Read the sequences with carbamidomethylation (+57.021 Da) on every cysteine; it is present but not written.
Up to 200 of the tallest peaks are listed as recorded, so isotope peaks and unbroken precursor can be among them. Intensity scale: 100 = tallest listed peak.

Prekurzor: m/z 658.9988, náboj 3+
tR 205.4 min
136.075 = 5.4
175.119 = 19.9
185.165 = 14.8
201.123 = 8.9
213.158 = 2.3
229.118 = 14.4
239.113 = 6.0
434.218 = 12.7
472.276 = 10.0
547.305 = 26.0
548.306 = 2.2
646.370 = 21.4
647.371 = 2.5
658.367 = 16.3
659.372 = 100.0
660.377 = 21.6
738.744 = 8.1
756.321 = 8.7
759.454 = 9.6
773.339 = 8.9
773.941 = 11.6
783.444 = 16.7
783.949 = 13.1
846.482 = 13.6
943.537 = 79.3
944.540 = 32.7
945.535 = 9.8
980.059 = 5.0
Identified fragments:
y(1): 175.119
y(3): 434.218
y(4): 547.305
y(5): 646.370
y(6): 759.454
y(7): 846.482
y(8): 943.537
y(8) 2+: 472.276
b(2): 229.118
b(7)-NH3: 756.321
a(2): 201.123
int LV-CO: 185.165
int LV: 213.158
y(4) 13C: 548.306
y(5) 13C: 647.371
y(8) 13C: 944.540
Interpretation: VEMNLDAMQPSLVLMQR
Assignment confidence: highly likely, 95%
Chemical formula: C83H143N23O26S3; Theoretical neutral mass: 1973.9737 Da; Protein match: DUF1513 domain-containing protein (PP_0908, Q88PE2); Species: Pseudomonas putida; Order taken from the database: V1-E2, M3-Q9, M15-Q16

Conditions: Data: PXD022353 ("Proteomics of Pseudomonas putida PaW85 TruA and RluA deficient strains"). Sample source (organism): Pseudomonas putida KT2440. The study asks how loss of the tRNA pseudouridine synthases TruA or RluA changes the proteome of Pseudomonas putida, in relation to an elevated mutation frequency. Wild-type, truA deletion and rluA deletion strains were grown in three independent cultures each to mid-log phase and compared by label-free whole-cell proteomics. Sample conditions: strain: PaW85 (KT2440 isogenic); material: whole cells; genotype: rluA deletion; medium: M9 glucose + casamino acids; time: mid-log phase. Proteins were cut into peptides with trypsin. The measurements were made on LTQ Orbitrap XL.